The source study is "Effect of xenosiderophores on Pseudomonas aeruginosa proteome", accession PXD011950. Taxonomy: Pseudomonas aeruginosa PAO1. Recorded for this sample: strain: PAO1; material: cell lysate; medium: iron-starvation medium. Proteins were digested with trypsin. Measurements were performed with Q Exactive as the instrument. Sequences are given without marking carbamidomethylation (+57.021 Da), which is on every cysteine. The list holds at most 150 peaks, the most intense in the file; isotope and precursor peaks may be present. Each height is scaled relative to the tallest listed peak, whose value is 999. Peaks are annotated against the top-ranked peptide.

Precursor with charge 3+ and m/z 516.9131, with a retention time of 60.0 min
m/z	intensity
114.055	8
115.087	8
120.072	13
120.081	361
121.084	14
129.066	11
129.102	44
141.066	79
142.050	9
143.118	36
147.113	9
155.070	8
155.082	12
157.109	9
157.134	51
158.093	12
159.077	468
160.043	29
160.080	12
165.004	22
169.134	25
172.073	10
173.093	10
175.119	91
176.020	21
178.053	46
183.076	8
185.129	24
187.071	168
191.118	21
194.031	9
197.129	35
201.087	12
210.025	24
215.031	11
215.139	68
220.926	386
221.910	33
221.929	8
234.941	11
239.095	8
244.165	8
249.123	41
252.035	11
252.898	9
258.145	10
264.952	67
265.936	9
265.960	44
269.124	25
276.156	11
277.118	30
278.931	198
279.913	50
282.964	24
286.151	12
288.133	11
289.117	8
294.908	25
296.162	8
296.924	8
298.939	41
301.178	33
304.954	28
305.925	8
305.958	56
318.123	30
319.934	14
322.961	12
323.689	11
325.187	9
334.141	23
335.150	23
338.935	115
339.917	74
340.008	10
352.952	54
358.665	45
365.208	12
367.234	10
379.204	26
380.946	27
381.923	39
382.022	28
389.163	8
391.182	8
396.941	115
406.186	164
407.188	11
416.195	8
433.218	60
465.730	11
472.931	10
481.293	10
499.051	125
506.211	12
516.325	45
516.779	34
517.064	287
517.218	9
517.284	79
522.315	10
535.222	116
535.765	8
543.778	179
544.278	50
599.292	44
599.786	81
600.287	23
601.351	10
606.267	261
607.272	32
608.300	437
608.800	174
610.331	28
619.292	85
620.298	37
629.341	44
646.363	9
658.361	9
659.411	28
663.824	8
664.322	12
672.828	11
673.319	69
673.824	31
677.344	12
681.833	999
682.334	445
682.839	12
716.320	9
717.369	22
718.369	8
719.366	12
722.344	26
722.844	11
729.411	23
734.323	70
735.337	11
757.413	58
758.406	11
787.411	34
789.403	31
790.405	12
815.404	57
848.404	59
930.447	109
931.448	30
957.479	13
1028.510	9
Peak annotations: 175.119 (y(1)) | 335.150 (y(2)) | 406.186 (y(3)) | 606.267 (y(5)) | 734.323 (y(6)) | 930.447 (y(8)) | 465.730 (y(8) 2+) | 543.778 (y(9) 2+) | 608.300 (y(10) 2+) | 681.833 (y(11) 2+) | 187.071 (b(2)) | 334.141 (b(3)) | 815.404 (b(7)) | 157.109 (y(1)-H2O) | 158.093 (y(1)-NH3) | 318.123 (y(2)-NH3) | 389.163 (y(3)-NH3) | 517.218 (y(4)-H2O) | 716.320 (y(6)-H2O) | 358.665 (y(6)-H2O 2+) | 599.786 (y(10)-NH3 2+) | 672.828 (y(11)-H2O 2+) | 673.319 (y(11)-NH3 2+) | 159.077 (a(2)) | 787.411 (a(7)) | 169.134 (PV-CO internal) | 173.093 (AE-CO internal) | 183.076 (AE-H2O internal) | 197.129 (PV internal) | 201.087 (AE internal) | 249.123 (FE-CO internal) | 277.118 (FE internal) | 286.151 (ER internal) | 325.187 (PVQ internal) | 433.218 (FER internal) | 120.081 (immonium F) | 121.084 (immonium F isotope) | 160.080 (a(2) isotope) | 407.188 (y(3) isotope) | 544.278 (y(9) 2+ isotope) | 600.287 (y(10)-NH3 2+ isotope) | 607.272 (y(5) isotope) | 608.800 (y(10) 2+ isotope) | 673.824 (y(11)-NH3 2+ isotope) | 682.334 (y(11) 2+ isotope) | 682.839 (y(11) 2+ 2nd isotope) | 931.448 (y(8) isotope)
Matches:
* DAFERPVQAEACR (0.99)
Mods: only the fixed ones
Cleavages seen: 9 of 12
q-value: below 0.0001
Protein's organism: Pseudomonas aeruginosa
Neutral mass: 1547.717 Da
Order taken from the database: D1-A2, P6-V7, A9-E10